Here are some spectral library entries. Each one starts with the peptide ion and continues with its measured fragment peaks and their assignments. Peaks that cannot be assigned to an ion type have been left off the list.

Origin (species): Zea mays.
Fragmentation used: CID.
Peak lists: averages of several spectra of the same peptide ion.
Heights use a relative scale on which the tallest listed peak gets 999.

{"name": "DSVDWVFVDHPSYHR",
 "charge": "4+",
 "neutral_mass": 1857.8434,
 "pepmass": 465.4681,
 "mzs": [659.315, 579.767, 579.268, 505.733, 628.805, 911.398, 641.302, 253.088, 302.105, 570.754, 496.727, 398.686, 417.154, 562.258, 796.367, 499.218, 642.292, 456.201, 475.228, 779.351, 284.120, 575.240, 603.234, 721.845],
 "intensities": [999, 327, 295, 229, 218, 207, 181, 177, 170, 139, 127, 114, 105, 101, 90, 88, 88, 80, 77, 77, 67, 66, 65, 60],
 "assignment": ["y5", "y9^2 isotope", "y9^2", "y8^2", "y10^2", "y7", "y5-H2O", "int(DH)", "int(DW)", "y9-NH3^2", "y8-H2O^2", "y6^2", "b4", "y4", "y6", "int(FVDH)", "y5-NH3", "y7^2", "y3", "y12^2", "b3-H2O", "a5", "b5", "y11^2"]}
ID confidence: 99%

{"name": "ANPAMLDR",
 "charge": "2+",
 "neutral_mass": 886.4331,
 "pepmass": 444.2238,
 "mzs": [702.349, 605.298, 534.260, 351.676, 403.222, 685.322, 528.240, 337.143, 266.107, 290.141, 386.201, 588.271, 684.338, 517.231, 300.131, 273.113, 413.213, 816.385, 516.245],
 "intensities": [999, 685, 462, 229, 96, 52, 39, 32, 29, 24, 23, 23, 15, 15, 15, 14, 13, 12, 10],
 "assignment": ["y6", "y5", "y4", "y6^2", "y3", "y6-NH3", "int(PAMLD)", "b4-NH3", "b3-NH3", "y2", "y3-NH3", "y5-NH3", "y6-H2O", "y4-NH3", "int(PAM)", "y2-NH3", "int(PAML)", "y7", "y4-H2O"]}
ID confidence: 99%

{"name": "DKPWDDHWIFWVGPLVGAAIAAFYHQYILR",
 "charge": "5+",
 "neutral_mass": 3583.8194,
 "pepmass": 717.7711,
 "mzs": [797.919, 797.417, 641.330, 841.877, 670.793, 763.836, 733.391, 698.373, 692.397, 829.460, 1210.626, 697.871, 992.516, 597.264, 564.341, 1281.657, 1139.579, 605.812, 768.904, 496.759],
 "intensities": [999, 918, 900, 819, 714, 693, 556, 542, 460, 451, 341, 338, 301, 280, 251, 250, 219, 190, 179, 158],
 "assignment": ["y14^2 isotope", "y14^2", "y10^2", "b13^2", "b10^2", "b11^2", "y12^2", "y11^2 isotope", "y5", "y6", "y9", "y11^2", "y7", "b9^2", "y4", "y10", "y8", "y9^2", "y13^2", "y7^2"]}
ID confidence: 99%